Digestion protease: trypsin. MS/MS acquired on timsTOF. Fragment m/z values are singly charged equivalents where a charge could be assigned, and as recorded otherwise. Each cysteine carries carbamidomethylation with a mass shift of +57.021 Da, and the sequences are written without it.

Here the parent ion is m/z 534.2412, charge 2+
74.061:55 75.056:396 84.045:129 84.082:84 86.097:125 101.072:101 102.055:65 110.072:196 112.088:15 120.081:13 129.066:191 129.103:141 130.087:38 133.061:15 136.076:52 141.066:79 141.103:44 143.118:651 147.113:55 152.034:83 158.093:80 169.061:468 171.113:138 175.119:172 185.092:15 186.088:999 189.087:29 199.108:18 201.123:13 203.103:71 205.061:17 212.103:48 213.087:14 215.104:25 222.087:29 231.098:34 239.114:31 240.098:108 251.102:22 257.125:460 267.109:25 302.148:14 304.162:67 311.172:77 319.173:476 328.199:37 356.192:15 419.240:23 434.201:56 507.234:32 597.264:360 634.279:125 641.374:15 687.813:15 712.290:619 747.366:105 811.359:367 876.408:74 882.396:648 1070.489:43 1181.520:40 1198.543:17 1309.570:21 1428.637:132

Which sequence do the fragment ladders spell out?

Precursor neutral mass is 1066.468 Da (m/z 534.2412, charge state 2+).

y-ion ladder, read starting at the C-terminus, from H2O plus a proton (19.018):
y1 175.119: +156.101 = R
y3 319.173: +144.054 = a gap that could be G + S
y4 434.201: +115.028 = D
y5 597.264: +163.063 = Y
y6 712.290: +115.026 = D
y7 811.359: +99.069 = V
y8 882.396: +71.037 = A
How far from the last y ion to MH+? 185.08 = a gap that could be A + N, or G + Q

Reading from the N-terminal end, the b series starts at a proton (1.007):
b2 186.088: +185.081 = a gap that could be A + N, or G + Q
b3 257.125: +71.037 = A
b4 356.192: +99.067 = V
b6 634.279: +278.087 = a gap that could be D + Y, or M + M(+15.99)

These singly charged ions give only part of the sequence: [185.081 Da]AVDYD[144.054 Da]R.

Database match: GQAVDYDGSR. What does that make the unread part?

GQ accounts for the 185.081 gap (calc. 185.080).
GS accounts for the 144.054 gap (calc. 144.053).
Whole peptide: calculated 1066.468 Da, measured 1066.468.

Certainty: secure, 99%
Ion assignments:
175.12,y1
319.17,y3
434.20,y4
597.26,y5
712.29,y6
811.36,y7
882.40,y8
186.09,b2
257.13,b3
356.19,b4
634.28,b6
302.15,y3-NH3
169.06,b2-NH3
239.11,b3-H2O
240.10,b3-NH3
158.09,a2
328.20,a4
143.12,internal AV-CO
171.11,internal AV
215.10,internal VD
84.05,Imm-Q-NH3
101.07,Imm-Q
112.09,Imm-R-NH3
136.08,Imm-Y